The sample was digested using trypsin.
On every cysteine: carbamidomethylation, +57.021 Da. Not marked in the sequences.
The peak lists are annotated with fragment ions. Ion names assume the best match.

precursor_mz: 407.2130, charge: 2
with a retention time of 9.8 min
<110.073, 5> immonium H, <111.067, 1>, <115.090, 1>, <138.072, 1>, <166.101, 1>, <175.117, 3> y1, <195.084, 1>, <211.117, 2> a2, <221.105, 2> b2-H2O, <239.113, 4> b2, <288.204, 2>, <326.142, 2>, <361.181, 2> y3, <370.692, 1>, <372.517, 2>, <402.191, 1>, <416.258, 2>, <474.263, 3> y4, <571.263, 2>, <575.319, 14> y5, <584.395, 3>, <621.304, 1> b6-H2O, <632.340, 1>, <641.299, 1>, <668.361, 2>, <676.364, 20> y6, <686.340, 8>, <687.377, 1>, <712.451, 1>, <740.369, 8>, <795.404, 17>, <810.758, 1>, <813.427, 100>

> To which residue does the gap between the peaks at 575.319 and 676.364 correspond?
The spacing comes out at 101.045. That corresponds to threonine (T), residue mass 101.048.

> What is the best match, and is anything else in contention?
{"HTTLGER": "99%"}